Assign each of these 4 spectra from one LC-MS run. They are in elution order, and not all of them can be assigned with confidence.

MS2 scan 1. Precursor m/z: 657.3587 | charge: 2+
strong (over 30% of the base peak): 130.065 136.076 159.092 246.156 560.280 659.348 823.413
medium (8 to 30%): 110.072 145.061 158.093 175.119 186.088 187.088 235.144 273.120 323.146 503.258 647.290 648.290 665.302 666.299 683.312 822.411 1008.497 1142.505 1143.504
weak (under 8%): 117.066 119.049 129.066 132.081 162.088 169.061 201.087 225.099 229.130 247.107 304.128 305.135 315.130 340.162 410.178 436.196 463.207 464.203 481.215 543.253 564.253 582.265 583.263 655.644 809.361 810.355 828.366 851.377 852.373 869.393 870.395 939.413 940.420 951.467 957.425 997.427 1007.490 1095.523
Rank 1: no peptide assigned
Observed mass: 1312.703 Da

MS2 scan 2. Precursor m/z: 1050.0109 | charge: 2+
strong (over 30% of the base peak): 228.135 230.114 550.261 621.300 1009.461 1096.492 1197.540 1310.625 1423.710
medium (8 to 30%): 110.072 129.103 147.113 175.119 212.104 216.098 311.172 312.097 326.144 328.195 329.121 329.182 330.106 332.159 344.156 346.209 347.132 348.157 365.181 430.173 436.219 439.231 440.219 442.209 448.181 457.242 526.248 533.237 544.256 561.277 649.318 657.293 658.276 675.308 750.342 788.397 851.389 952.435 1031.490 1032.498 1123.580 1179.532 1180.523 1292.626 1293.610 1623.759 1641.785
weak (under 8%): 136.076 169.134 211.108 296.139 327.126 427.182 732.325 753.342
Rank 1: unknown
Observed mass: 2098.007 Da

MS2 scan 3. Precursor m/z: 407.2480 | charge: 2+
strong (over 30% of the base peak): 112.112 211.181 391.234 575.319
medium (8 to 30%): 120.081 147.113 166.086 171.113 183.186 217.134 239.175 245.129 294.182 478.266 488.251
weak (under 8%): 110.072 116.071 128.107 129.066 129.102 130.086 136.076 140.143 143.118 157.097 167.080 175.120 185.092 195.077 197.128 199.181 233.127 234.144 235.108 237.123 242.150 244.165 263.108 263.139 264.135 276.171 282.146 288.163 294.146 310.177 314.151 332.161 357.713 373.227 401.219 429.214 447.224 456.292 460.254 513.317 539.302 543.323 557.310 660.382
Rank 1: no peptide assigned
Observed mass: 812.481 Da

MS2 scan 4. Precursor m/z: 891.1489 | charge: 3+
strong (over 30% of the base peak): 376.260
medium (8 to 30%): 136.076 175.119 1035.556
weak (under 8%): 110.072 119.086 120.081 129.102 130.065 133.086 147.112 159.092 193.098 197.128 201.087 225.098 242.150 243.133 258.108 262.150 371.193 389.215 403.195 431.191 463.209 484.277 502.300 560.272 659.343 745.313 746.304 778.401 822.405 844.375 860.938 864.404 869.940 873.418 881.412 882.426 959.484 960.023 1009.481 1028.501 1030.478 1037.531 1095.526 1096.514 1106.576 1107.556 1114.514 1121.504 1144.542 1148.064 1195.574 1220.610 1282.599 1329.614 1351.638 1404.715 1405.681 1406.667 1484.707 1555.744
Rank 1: not identified
Observed mass: 2670.425 Da

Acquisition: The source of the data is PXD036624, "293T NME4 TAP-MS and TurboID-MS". Taxonomy: Homo sapiens. Experimental condition: strain: HEK293T; material: cells; treatment: bait: NME4. The peptides come from proteins digested with trypsin. These are HCD spectra acquired on Q Exactive HF.